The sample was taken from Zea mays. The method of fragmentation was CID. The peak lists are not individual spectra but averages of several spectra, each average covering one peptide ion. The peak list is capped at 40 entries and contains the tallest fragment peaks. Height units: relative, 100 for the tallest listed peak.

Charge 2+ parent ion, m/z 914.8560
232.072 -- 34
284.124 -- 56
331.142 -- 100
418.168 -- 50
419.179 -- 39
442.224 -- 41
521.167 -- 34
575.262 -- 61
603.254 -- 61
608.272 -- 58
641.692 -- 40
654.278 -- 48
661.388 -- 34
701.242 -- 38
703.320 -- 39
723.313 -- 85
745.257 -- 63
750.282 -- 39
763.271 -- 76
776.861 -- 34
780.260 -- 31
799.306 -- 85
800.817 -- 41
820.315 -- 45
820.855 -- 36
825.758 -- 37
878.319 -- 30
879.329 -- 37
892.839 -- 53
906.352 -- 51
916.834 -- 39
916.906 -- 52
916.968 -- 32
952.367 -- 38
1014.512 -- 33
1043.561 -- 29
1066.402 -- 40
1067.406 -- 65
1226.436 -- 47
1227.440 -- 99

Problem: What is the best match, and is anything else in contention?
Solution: AC(+57.02)VSGGAC(+57.02)GGGGDDGWMSK
Confidence in the match: near certain, 99%

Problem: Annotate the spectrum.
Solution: b2 = 232.07; b3 = 331.14; b4 = 418.17; b7 = 603.25; y5 = 608.27; y6 = 723.31; b8-H2O = 745.26; b8 = 763.27; y17++ = 799.31; b9 = 820.32; y8-NH3 = 878.32; y18++ = 879.33; prec-NH3++ = 906.35; y9 = 952.37; y11 = 1066.40; y12 = 1226.44

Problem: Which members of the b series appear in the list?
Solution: b2, b3, b4, b7, b8 and b9.

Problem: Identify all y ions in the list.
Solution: y5, y6, y9, y11, y12, y17 and y18.

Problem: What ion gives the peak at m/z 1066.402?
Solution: What appears at m/z 1066.402 is y11, namely the last 11 residues (GGGGDDGWMSK), charge 1+.